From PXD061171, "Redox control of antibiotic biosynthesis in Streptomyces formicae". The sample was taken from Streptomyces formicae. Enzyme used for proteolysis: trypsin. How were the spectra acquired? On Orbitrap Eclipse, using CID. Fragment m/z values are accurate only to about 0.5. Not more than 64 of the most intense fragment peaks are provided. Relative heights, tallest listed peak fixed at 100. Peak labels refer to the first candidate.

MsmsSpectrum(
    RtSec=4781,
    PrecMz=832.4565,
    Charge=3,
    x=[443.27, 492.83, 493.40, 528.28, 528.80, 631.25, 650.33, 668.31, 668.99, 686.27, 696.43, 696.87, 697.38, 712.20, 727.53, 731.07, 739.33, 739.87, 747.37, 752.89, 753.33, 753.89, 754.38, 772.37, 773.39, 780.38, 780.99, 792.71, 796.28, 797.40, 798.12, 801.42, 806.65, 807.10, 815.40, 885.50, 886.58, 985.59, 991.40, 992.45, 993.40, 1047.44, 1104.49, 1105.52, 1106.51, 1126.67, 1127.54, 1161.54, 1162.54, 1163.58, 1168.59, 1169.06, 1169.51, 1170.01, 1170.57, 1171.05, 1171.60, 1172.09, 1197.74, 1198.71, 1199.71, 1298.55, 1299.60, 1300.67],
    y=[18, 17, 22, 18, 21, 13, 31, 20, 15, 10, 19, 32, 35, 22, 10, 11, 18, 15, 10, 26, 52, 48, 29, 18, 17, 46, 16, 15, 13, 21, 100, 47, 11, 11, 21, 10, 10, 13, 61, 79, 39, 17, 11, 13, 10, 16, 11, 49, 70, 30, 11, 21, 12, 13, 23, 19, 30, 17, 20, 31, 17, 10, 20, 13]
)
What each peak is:
y(9) 991.40
y(10) 1104.49
y(11) 1161.54
y(12) 1298.55
y(12)²⁺ 650.33
b(5) 772.37
b(6) 885.50
b(9) 1126.67
b(10) 1197.74
b(12)²⁺ 696.87
b(13)²⁺ 753.33
b(14)²⁺ 801.42
b(14)-H2O²⁺ 792.71
b(18)-H2O²⁺ 985.59
y(7)-H2O or y(15)-H2O²⁺ 747.37
b(9) 13C 1127.54
Assignment: [TMTpro]-VEAPALVAAAHGLPEGAEVYAR, fairly confident
Modified residues: a TMTpro tag on the N-terminus
Molecular formula: C106[13C]7H180N28[15N]2O33
Monoisotopic mass: 2494.3505 Da
Share of listed intensity explained: 26%
Cleavages seen: 8 of 21
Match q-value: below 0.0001
Protein match: Transcriptional regulator, GntR family (KY5_3710c, A0A291QAY7)
Residues: 117-138
Taxon: Streptomyces formicae
Precursor neutral mass: 2494.348 Da